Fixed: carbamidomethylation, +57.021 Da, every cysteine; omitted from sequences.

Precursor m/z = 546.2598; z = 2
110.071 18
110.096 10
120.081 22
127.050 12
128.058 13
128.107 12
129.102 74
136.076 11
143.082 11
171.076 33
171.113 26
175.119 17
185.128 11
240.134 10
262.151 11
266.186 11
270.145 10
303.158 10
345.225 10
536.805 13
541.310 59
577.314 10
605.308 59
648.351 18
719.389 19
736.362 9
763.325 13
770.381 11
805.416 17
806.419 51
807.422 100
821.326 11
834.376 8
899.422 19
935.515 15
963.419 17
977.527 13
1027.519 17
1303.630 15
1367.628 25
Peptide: KENDPSVM[Oxidation]R [98%]
Monoisotopic mass: 1090.5077 Da | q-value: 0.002 | Protein match: Acetyl-CoA carboxylase 1 (ACACA, Q13085) | Taxon: Homo sapiens | Cleavage: one end was not made by the enzyme | Order not shown by the fragments: N3-D4, P5-M8
What each peak is: y1 175.12; b2-H2O 240.13; y5^2+ 303.16; y5-CH4SO 541.31; y5 605.31; y7-CH4SO 770.38; y7 834.38; y8-CH4SO 899.42; y8 963.42

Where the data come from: The biological source of the sample is Homo sapiens. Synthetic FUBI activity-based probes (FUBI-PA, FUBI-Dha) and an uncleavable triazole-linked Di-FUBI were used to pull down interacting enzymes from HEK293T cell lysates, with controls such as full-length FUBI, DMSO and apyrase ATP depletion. The sample: strain: HEK293T; material: cell lysate pulldown; extract: neutravidin affinity pulldown. For digestion, trypsin was used. Acquisition instrument: Orbitrap Exploris 480. Processing: isotope clusters collapsed and converted to charge 1; other peaks left as measured.